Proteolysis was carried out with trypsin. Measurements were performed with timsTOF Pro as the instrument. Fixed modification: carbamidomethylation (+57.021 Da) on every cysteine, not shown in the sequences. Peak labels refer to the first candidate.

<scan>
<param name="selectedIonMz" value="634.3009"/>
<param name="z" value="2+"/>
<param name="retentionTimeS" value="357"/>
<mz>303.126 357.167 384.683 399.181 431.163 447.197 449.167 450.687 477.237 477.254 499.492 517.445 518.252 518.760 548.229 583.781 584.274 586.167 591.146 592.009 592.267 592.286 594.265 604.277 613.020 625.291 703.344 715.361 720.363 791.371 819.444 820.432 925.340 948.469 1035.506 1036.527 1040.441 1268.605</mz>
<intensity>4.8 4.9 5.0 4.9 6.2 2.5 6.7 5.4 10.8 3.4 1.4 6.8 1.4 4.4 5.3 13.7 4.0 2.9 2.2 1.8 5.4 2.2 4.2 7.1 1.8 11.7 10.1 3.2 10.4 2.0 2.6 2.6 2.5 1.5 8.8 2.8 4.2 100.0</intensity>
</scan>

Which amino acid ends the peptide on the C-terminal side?
Arginine, symbol R.

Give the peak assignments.
477.24 = y4, 592.27 = y5, 720.36 = y6, 819.44 = y7, 948.47 = y8, 1035.51 = y9, 518.25 = y9++, 583.78 = y10++, 449.17 = b4, 548.23 = b5, 791.37 = b7, 703.34 = y6-NH3, 431.16 = b4-H2O, 625.29 = parent-H2O++, 303.13 = int. TSN

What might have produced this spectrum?
1. TMSEVKDTSNR - confident